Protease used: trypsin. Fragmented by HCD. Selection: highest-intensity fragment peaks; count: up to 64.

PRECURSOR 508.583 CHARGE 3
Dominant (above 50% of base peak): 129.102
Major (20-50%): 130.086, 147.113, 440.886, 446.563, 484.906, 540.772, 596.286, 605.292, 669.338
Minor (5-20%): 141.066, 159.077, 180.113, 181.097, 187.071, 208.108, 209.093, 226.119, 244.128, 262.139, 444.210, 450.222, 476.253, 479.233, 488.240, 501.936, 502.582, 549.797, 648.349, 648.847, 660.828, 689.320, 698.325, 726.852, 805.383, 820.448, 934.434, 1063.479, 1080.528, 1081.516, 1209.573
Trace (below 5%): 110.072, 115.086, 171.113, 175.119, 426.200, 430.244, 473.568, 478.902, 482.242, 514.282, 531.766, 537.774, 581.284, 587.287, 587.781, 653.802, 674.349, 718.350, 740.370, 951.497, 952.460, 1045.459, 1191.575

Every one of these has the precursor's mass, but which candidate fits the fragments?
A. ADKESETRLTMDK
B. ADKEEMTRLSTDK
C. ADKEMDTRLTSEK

B, which is ADKEEMTRLSTDK. For the b and y ions, the match counts are 11 for A, 17 for B and 11 for C.

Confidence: high
Labelled peaks:
| m/z | ion |
|---|---|
| 129.102 | y_1-H2O |
| 130.086 | y_1-NH3 |
| 147.113 | y_1 |
| 159.077 | a_2 |
| 187.071 | b_2 |
| 244.128 | y_2-H2O |
| 262.139 | y_2 |
| 426.200 | b_4-H2O |
| 444.210 | b_4 |
| 446.563 | y_11^3+ |
| 450.222 | y_4 |
| 476.253 | y_8^2+ |
| 484.906 | y_12^3+ |
| 502.582 | prec-H2O^3+ |
| 531.766 | y_9-H2O^2+ |
| 537.774 | b_9^2+ |
| 540.772 | y_9^2+ |
| 581.284 | b_10^2+ |
| 596.286 | y_10-H2O^2+ |
| 605.292 | y_10^2+ |
| 660.828 | y_11-NH3^2+ |
| 669.338 | y_11^2+ |
| 689.320 | b_12^2+ |
| 718.350 | y_12-NH3^2+ |
| 726.852 | y_12^2+ |
| 820.448 | y_7 |
| 951.497 | y_8 |
| 1080.528 | y_9 |
| 1191.575 | y_10-H2O |
| 1209.573 | y_10 |